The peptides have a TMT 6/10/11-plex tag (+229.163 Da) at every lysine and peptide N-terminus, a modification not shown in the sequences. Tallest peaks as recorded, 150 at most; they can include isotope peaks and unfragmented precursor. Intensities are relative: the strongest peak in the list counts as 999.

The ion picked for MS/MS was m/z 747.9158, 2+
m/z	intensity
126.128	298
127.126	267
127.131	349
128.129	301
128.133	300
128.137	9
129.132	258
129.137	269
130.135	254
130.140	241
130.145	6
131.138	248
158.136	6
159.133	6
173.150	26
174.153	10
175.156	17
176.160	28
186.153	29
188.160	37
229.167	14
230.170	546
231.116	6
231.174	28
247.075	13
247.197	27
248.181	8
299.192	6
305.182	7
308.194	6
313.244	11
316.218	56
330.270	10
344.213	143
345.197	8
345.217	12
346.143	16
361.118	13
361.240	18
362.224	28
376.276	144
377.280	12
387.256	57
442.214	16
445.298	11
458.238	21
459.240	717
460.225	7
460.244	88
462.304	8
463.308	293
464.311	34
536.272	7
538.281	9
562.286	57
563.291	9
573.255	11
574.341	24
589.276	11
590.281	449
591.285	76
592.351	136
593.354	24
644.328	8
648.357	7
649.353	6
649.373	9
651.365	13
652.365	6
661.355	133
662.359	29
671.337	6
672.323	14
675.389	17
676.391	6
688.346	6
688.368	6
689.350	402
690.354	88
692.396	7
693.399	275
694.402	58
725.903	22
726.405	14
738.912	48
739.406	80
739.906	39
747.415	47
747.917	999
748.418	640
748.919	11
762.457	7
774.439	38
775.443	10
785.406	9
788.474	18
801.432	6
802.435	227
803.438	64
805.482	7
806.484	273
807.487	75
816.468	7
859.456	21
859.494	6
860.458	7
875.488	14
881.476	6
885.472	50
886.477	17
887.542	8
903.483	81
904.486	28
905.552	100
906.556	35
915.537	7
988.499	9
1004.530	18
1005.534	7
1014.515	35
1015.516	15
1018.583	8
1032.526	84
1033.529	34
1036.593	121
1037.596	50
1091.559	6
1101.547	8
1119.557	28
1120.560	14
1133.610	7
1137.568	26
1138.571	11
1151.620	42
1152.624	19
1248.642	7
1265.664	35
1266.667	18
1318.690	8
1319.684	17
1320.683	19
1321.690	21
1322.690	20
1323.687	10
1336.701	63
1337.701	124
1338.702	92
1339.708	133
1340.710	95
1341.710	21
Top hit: NDMVLTESK
Reliability: almost certain
Modifications: only the fixed ones
Molecular formula: C58[13C]8H113N13[15N]2O21S
Error: +0.3 ppm
Intensity explained: 88%
From protein: Protein Obscurin (Obsc, A8DYP0)
Residues: 3690-3698
Protein's organism: Drosophila melanogaster
Observed mass: 1493.817 Da
What each peak is: 126.13: tag reporter, 127.13: tag reporter, 127.13: tag reporter, 128.13: tag reporter, 128.13: tag reporter, 128.14: tag reporter, 129.13: tag reporter, 129.14: tag reporter, 130.14: tag reporter, 130.14: tag reporter, 130.15: tag reporter, 131.14: tag reporter, 230.17: cleaved tag, 231.12: int MV, 231.17: cleaved tag M+1, 247.08: int DM, 316.22: a1, 344.21: b1, 345.22: b1 M+1, 346.14: int DMV, 376.28: y1, 377.28: y1 M+1, 442.21: b2-NH3, 445.30: y2-H2O, 459.24: b2, 460.24: b2 M+1, 463.31: y2, 464.31: y2 M+1, 562.29: a3, 563.29: a3 M+1, 573.26: b3-NH3, 574.34: y3-H2O, 590.28: b3, 591.29: b3 M+1, 592.35: y3, 593.35: y3 M+1, 661.36: a4, 662.36: a4 M+1, 671.34: b4-H2O, 672.32: b4-NH3, 675.39: y4-H2O, 676.39: y4-H2O M+1, 689.35: b4, 690.35: b4 M+1, 693.40: y4, 694.40: y4 M+1, 738.91: precursor-H2O²⁺, 739.41: precursor-NH3²⁺, 739.91: precursor-NH3²⁺ M+1, 747.92: precursor²⁺, 748.42: precursor²⁺ M+1, 748.92: precursor²⁺ M+2, 774.44: a5, 775.44: a5 M+1, 785.41: b5-NH3, 788.47: y5-H2O, 802.44: b5, 803.44: b5 M+1, 806.48: y5, 807.49: y5 M+1, 875.49: a6, 885.47: b6-H2O, 886.48: b6-H2O M+1, 887.54: y6-H2O, 903.48: b6, 904.49: b6 M+1, 905.55: y6, 906.56: y6 M+1, 1004.53: a7, 1005.53: a7 M+1, 1014.52: b7-H2O, 1015.52: b7-H2O M+1, 1018.58: y7-H2O, 1032.53: b7, 1033.53: b7 M+1, 1036.59: y7, 1037.60: y7 M+1, 1091.56: a8, 1101.55: b8-H2O, 1119.56: b8, 1120.56: b8 M+1, 1133.61: y8-H2O, 1151.62: y8, 1152.62: y8 M+1

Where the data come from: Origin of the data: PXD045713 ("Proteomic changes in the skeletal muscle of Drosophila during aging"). The sample under study is from Drosophila melanogaster. Recorded for this sample: run type: fraction series; strain: w1118; material: thorax (skeletal muscle), male; mixed conditions: age 1 week and 8 weeks; fraction: 10. Cleaved with trypsin. Mass spectrometer Orbitrap Fusion, fragmentation HCD.